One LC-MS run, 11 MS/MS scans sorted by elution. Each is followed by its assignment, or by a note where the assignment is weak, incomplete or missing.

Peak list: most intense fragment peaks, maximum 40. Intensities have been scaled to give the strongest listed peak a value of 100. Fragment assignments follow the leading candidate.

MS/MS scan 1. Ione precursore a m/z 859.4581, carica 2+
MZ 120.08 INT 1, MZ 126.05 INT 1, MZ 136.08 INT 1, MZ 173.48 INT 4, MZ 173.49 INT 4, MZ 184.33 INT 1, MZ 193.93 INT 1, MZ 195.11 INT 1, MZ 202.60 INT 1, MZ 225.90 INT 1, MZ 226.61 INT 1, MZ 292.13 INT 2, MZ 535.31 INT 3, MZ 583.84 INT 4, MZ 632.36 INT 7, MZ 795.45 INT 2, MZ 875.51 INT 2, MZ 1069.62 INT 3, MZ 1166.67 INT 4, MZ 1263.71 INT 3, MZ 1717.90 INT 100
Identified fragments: [(875.51, "y(8)"), (1069.62, "y(10) +PP"), (535.31, "y(10)²⁺"), (1166.67, "y(11) +P"), (583.84, "y(11)²⁺"), (632.36, "y(12)²⁺ +P"), (292.13, "b(2) +YQ"), (1717.90, "precursor"), (136.08, "imm Y")]
Sequence: YQYPPPPPPPPPSRK, fairly high, 90%

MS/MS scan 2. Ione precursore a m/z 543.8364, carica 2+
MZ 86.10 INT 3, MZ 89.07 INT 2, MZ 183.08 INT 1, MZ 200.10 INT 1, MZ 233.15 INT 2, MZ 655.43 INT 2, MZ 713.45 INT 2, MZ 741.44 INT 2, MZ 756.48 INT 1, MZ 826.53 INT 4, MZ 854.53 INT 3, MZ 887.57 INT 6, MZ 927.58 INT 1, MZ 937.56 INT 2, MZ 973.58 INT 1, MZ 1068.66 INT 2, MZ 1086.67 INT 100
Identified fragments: [(233.15, "y(2) +TL"), (887.57, "y(8)"), (200.10, "b(2) +AQ"), (741.44, "b(7)"), (854.53, "b(8) +L"), (183.08, "b(2)-NH3"), (937.56, "b(9)-H2O"), (713.45, "a(7)"), (826.53, "a(8)"), (1086.67, "precursor"), (86.10, "imm L/I")]
Sequence: AQSKRGILTL, fairly high, 90%

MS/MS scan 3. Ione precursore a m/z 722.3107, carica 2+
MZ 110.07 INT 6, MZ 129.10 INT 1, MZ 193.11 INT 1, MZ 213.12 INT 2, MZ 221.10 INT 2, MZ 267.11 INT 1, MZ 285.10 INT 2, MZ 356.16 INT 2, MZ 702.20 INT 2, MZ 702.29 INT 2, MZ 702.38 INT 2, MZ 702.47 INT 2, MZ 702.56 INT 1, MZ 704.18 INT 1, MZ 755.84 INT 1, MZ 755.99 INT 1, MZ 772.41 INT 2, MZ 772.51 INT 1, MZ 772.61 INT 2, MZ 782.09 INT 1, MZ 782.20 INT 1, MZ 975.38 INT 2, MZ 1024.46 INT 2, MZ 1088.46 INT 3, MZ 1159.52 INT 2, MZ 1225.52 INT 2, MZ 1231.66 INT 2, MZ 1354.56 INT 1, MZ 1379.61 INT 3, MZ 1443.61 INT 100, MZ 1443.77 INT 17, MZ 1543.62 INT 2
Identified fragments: [(356.16, "y(3) +HEA"), (1159.52, "y(9)"), (285.10, "b(2) +HM[Oxidation]"), (975.38, "b(7)"), (1088.46, "b(8) +I"), (1225.52, "b(9) +H"), (1354.56, "b(10) +E"), (221.10, "b(2)-CH4SO"), (1024.46, "b(8)-CH4SO"), (1443.61, "precursor"), (110.07, "imm H")]
Sequence: HM[Oxidation]WFDNQIHEA, fairly high, 90%

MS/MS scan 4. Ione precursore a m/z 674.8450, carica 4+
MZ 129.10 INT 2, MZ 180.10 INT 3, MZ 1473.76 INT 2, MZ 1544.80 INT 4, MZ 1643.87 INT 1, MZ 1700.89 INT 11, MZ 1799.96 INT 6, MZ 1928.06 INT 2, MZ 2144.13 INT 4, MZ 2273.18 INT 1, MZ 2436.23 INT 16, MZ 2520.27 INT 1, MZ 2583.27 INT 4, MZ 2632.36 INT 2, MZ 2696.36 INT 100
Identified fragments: [(1473.76, "y(13)"), (1544.80, "y(14) +A"), (1643.87, "y(15) +V"), (1700.89, "y(16) +G"), (1799.96, "y(17) +V"), (1928.06, "y(18) +K"), (2144.13, "y(20) +SE"), (2273.18, "y(21) +E"), (2583.27, "y(23) +M[Oxidation]Y"), (2436.23, "b(22)"), (2696.36, "precursor")]
Sequence: LM[Oxidation]YESEKVGVASSEELARQRGVLE, fairly high, 90%

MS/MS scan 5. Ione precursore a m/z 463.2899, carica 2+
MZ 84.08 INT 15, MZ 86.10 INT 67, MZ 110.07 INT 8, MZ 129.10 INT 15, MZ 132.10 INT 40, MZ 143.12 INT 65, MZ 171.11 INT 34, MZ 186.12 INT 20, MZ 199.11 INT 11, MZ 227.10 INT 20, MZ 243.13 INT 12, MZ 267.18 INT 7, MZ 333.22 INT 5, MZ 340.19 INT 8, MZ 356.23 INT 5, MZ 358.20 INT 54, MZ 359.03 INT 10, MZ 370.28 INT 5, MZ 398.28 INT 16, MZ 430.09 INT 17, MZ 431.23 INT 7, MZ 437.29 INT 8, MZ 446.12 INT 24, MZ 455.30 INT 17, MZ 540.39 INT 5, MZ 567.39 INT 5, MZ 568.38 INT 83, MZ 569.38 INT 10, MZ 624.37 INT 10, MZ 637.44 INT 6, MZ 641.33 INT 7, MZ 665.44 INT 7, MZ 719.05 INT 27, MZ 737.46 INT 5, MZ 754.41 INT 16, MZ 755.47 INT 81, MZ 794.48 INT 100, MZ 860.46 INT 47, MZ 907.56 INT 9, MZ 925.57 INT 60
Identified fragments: [(132.10, "y(1) +L"), (358.20, "y(3) +PE"), (755.47, "y(7)"), (171.11, "b(2) +AV"), (356.23, "b(4) +GK"), (455.30, "b(5) +V"), (568.38, "b(6) +I"), (665.44, "b(7) +P"), (333.22, "b(7)²⁺"), (794.48, "b(8) +E"), (243.13, "y(2)-H2O"), (340.19, "y(3)-H2O"), (737.46, "y(7)-H2O"), (437.29, "b(5)-H2O"), (143.12, "a(2)"), (540.39, "a(6)"), (637.44, "a(7)"), (925.57, "precursor"), (186.12, "internal GK"), (199.11, "internal PE-CO"), (227.10, "internal PE"), (398.28, "internal GKVI"), (84.08, "imm K-NH3"), (86.10, "imm L/I")]
Sequence: AVGKVIPEL, high, 99%

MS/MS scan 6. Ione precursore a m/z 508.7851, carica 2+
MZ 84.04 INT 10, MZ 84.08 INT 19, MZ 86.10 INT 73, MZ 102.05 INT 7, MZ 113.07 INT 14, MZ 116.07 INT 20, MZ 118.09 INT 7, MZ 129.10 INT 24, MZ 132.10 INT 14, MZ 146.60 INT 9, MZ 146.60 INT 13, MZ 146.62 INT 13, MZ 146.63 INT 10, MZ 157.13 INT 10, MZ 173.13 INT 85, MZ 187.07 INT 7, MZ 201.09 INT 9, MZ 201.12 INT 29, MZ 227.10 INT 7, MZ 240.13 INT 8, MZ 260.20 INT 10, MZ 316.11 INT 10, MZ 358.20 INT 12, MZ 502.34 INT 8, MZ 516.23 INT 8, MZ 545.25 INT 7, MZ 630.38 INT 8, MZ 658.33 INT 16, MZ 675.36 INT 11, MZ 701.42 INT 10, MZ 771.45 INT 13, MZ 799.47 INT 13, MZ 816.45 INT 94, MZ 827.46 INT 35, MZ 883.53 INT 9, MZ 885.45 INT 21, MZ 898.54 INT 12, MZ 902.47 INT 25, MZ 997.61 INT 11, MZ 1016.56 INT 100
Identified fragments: [(132.10, "y(1) +L"), (260.20, "y(2) +K"), (630.38, "y(5) +ELQ"), (701.42, "y(6) +A"), (816.45, "y(7) +D"), (201.12, "b(2) +SI"), (516.23, "b(5) +DAE"), (173.13, "a(2)"), (1016.56, "precursor"), (187.07, "internal DA"), (201.09, "internal AE"), (316.11, "internal DAE"), (84.04, "imm E-H2O"), (84.08, "imm K-NH3"), (86.10, "imm L/I"), (102.05, "imm E")]
Sequence: SIDAELQKL, high, 99%

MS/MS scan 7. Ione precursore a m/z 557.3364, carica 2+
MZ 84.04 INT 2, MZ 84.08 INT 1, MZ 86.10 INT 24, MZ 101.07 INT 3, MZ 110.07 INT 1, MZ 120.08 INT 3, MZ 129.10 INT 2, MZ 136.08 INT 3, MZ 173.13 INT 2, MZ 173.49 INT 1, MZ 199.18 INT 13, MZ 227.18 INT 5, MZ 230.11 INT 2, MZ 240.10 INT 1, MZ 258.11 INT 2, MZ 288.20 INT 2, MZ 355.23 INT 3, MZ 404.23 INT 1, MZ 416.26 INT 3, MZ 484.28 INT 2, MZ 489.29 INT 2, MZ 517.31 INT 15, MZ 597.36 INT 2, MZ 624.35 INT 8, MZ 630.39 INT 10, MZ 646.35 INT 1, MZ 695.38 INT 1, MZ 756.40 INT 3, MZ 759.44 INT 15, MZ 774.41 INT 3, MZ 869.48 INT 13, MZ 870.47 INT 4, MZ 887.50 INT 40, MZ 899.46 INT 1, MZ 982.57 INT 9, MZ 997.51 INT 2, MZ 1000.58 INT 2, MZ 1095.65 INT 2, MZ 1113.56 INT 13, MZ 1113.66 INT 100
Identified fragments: [(288.20, "y(2) +RL"), (416.26, "y(3) +Q"), (517.31, "y(4) +T"), (630.39, "y(5) +I"), (759.44, "y(6) +E"), (887.50, "y(7) +Q"), (1000.58, "y(8) +I"), (227.18, "b(2) +LI"), (355.23, "b(3) +Q"), (484.28, "b(4) +E"), (597.36, "b(5) +I"), (982.57, "b(8) +TQR"), (869.48, "y(7)-H2O"), (870.47, "y(7)-NH3"), (199.18, "a(2)"), (1113.66, "precursor"), (230.11, "internal TQ"), (240.10, "internal QE-H2O"), (258.11, "internal QE"), (84.04, "imm E-H2O"), (86.10, "imm L/I"), (101.07, "imm Q")]
Sequence: LIQEITQRL, high, 99%

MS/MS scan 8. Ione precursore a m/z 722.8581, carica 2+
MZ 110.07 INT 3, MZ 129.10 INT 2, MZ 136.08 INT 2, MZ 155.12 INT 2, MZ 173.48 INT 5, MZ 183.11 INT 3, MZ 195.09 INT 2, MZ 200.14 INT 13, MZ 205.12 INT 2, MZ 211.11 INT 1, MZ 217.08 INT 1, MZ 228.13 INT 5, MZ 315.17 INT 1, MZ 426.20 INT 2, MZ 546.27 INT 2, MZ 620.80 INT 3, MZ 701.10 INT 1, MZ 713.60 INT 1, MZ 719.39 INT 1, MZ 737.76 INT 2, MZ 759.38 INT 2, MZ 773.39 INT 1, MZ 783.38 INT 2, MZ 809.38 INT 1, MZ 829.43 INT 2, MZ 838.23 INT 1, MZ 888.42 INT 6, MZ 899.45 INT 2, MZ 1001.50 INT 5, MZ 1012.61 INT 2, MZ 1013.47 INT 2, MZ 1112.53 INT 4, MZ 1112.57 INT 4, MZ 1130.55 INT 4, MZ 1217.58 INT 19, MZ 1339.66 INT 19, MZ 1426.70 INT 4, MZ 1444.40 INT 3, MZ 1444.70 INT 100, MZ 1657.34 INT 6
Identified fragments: [(205.12, "y(2) +VS"), (546.27, "y(5) +HGF"), (759.38, "y(7) +NV"), (888.42, "y(8) +E"), (1001.50, "y(9) +I"), (1130.55, "y(10) +E"), (1217.58, "y(11) +S"), (228.13, "b(2) +NL"), (315.17, "b(3) +S"), (899.45, "b(8)"), (620.80, "b(11)²⁺ +HGF"), (1339.66, "b(12) +V"), (1112.53, "y(10)-H2O"), (211.11, "b(2)-NH3"), (426.20, "b(4)-H2O"), (200.14, "a(2)"), (1444.70, "precursor"), (110.07, "imm H")]
Sequence: NLSEIENVHGFVS, high, 99%

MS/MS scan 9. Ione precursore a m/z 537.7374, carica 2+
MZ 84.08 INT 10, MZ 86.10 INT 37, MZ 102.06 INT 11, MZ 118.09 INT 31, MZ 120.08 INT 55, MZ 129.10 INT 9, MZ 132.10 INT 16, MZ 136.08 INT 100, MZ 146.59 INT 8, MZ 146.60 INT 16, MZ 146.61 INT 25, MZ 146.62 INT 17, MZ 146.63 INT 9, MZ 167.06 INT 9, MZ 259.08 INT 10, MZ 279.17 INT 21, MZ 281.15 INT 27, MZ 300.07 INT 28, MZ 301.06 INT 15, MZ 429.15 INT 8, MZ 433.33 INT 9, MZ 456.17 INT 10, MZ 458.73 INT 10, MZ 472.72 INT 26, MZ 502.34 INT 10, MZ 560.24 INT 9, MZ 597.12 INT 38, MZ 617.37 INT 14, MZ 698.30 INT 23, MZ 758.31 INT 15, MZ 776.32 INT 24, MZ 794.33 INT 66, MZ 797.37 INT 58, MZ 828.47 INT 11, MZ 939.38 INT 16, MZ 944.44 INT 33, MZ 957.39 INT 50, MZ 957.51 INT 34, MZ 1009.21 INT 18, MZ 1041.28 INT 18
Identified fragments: [(118.09, "y(1) +V"), (281.15, "y(2) +Y"), (794.33, "b(7)"), (957.39, "b(8) +Y"), (259.08, "b(2)-H2O"), (560.24, "b(5)-H2O"), (776.32, "b(7)-H2O"), (939.38, "b(8)-H2O"), (102.06, "a(1)"), (86.10, "imm L/I"), (136.08, "imm Y")]
Sequence: EM[Oxidation]TSLSEYV, fairly high, 90%

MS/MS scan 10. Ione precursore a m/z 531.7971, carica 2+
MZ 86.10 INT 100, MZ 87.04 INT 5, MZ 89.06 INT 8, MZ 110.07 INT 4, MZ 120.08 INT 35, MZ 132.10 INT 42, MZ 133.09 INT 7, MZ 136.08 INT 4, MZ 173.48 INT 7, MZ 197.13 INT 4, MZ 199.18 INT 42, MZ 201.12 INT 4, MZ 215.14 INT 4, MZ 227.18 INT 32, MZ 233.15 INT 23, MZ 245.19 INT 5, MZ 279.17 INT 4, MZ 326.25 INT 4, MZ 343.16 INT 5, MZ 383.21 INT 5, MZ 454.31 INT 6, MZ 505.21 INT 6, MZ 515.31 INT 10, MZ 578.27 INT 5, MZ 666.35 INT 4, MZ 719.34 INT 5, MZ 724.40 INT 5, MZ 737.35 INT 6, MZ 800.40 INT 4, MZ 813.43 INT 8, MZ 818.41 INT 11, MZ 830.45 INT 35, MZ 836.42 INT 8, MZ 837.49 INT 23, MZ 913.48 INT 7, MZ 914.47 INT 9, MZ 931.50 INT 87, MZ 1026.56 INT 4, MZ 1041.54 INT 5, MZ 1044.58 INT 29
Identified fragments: [(132.10, "y(1) +L"), (233.15, "y(2) +T"), (737.35, "y(7)"), (836.42, "y(8) +V"), (227.18, "b(2) +LL"), (326.25, "b(3) +V"), (454.31, "b(5) +GA"), (830.45, "b(8) +DNF"), (931.50, "b(9) +T"), (215.14, "y(2)-H2O"), (719.34, "y(7)-H2O"), (818.41, "y(8)-H2O"), (666.35, "b(7)-NH3"), (813.43, "b(8)-NH3"), (913.48, "b(9)-H2O"), (914.47, "b(9)-NH3"), (199.18, "a(2)"), (343.16, "internal VGAD"), (86.10, "imm L/I"), (120.08, "imm F")]
Sequence: LLVGADNFTL, high, 99%

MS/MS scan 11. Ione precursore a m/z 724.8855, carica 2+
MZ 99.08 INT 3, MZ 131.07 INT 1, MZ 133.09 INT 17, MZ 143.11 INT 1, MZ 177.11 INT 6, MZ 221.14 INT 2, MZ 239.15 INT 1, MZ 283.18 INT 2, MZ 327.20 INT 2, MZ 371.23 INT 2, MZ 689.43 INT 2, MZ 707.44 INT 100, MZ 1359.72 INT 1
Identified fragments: [(1359.72, "b(13)")]
Sequence: YLTAEILELAGNAA, low, 60%

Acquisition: The sample was sourced from Homo sapiens. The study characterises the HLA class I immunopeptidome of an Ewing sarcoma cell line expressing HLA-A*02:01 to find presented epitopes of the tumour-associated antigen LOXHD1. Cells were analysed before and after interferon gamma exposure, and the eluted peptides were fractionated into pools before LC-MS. Recorded for this sample: run type: fraction series; strain: SK-N-MC expressing HLA-A*02:01; material: cells; health: Ewing sarcoma; treatment: untreated; extract: HLA class I peptides (bb7.2 immunoprecipitation); fraction: 2. The peptides were not produced by a protease digestion step. Tandem mass spectra were obtained on Orbitrap Fusion.